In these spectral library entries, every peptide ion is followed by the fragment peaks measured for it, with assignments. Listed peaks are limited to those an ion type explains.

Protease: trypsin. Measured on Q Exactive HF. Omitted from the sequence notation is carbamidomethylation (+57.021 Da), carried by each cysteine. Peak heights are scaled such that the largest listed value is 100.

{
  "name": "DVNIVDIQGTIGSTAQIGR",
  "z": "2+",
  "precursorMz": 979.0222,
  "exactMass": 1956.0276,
  "ms2": [
  {"mz": 175.119, "relInt": 11.8, "ann": "y1"},
  {"mz": 187.108, "relInt": 25.4, "ann": "a2"},
  {"mz": 200.139, "relInt": 20.8, "ann": "internal NI-CO"},
  {"mz": 214.118, "relInt": 4.1, "ann": "internal VN"},
  {"mz": 215.102, "relInt": 28.7, "ann": "b2"},
  {"mz": 228.134, "relInt": 13.0, "ann": "internal NI"},
  {"mz": 232.139, "relInt": 12.1, "ann": "y2"},
  {"mz": 327.202, "relInt": 10.8, "ann": "internal VNI"},
  {"mz": 328.186, "relInt": 3.6, "ann": "internal IVD"},
  {"mz": 329.145, "relInt": 100.0, "ann": "b3"},
  {"mz": 345.223, "relInt": 6.3, "ann": "y3"},
  {"mz": 414.236, "relInt": 21.7, "ann": "a4"},
  {"mz": 442.230, "relInt": 52.4, "ann": "b4"},
  {"mz": 456.252, "relInt": 3.0, "ann": "y4-NH3"},
  {"mz": 473.285, "relInt": 3.2, "ann": "y4"},
  {"mz": 541.296, "relInt": 4.1, "ann": "b5"},
  {"mz": 645.365, "relInt": 6.8, "ann": "y6"},
  {"mz": 656.324, "relInt": 6.3, "ann": "b6"},
  {"mz": 769.400, "relInt": 4.4, "ann": "b7"},
  {"mz": 789.422, "relInt": 35.7, "ann": "y8"},
  {"mz": 902.497, "relInt": 15.6, "ann": "y9"},
  {"mz": 1003.548, "relInt": 3.2, "ann": "y10"},
  {"mz": 1043.548, "relInt": 3.5, "ann": "y11-NH3"},
  {"mz": 1060.570, "relInt": 51.9, "ann": "y11"},
  {"mz": 1170.616, "relInt": 3.5, "ann": "y12-H2O"},
  {"mz": 1171.620, "relInt": 13.1, "ann": "y12-NH3"},
  {"mz": 1188.633, "relInt": 43.7, "ann": "y12"},
  {"mz": 1301.711, "relInt": 22.5, "ann": "y13"},
  {"mz": 1416.735, "relInt": 38.5, "ann": "y14"},
  {"mz": 1417.741, "relInt": 40.1, "ann": "y14+i"},
  {"mz": 1515.788, "relInt": 21.5, "ann": "y15"}
]
}
Confidence in the match: 99%

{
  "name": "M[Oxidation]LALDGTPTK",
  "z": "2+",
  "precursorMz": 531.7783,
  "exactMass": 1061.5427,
  "ms2": [
  {"mz": 74.061, "relInt": 18.6, "ann": "imm T"},
  {"mz": 84.081, "relInt": 14.9, "ann": "imm K-NH3"},
  {"mz": 86.097, "relInt": 100.0, "ann": "imm L/I"},
  {"mz": 104.053, "relInt": 5.2, "ann": "imm M"},
  {"mz": 129.103, "relInt": 26.7, "ann": "y1-H2O"},
  {"mz": 130.086, "relInt": 12.8, "ann": "y1-NH3"},
  {"mz": 147.113, "relInt": 32.1, "ann": "y1"},
  {"mz": 197.129, "relInt": 11.4, "ann": "b2-CH4SO"},
  {"mz": 233.131, "relInt": 50.6, "ann": "a2"},
  {"mz": 261.126, "relInt": 16.3, "ann": "b2"},
  {"mz": 268.167, "relInt": 6.9, "ann": "b3-CH4SO"},
  {"mz": 286.140, "relInt": 19.0, "ann": "internal LDG"},
  {"mz": 332.164, "relInt": 14.1, "ann": "b3"},
  {"mz": 345.213, "relInt": 41.5, "ann": "y3"},
  {"mz": 357.198, "relInt": 3.7, "ann": "y7-H2O²⁺"},
  {"mz": 618.313, "relInt": 11.1, "ann": "y6"},
  {"mz": 731.392, "relInt": 6.3, "ann": "y7"},
  {"mz": 802.428, "relInt": 14.9, "ann": "y8"}
]
}
Confidence in the match: 99%

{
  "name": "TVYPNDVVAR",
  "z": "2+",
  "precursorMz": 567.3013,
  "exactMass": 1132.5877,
  "ms2": [
  {"mz": 136.076, "relInt": 80.1, "ann": "imm Y"},
  {"mz": 173.128, "relInt": 100.0, "ann": "a2"},
  {"mz": 175.119, "relInt": 23.7, "ann": "y1"},
  {"mz": 201.123, "relInt": 44.2, "ann": "b2"},
  {"mz": 327.128, "relInt": 4.6, "ann": "internal PND"},
  {"mz": 345.225, "relInt": 11.6, "ann": "y3"},
  {"mz": 377.198, "relInt": 3.0, "ann": "y7-NH3²⁺"},
  {"mz": 385.712, "relInt": 31.7, "ann": "y7²⁺"},
  {"mz": 426.199, "relInt": 4.4, "ann": "internal PNDV"},
  {"mz": 444.291, "relInt": 17.0, "ann": "y4"},
  {"mz": 467.242, "relInt": 4.8, "ann": "y8²⁺"},
  {"mz": 559.313, "relInt": 10.5, "ann": "y5"},
  {"mz": 673.357, "relInt": 18.1, "ann": "y6"},
  {"mz": 770.413, "relInt": 58.3, "ann": "y7"},
  {"mz": 933.477, "relInt": 24.7, "ann": "y8"}
]
}
Confidence in the match: 99%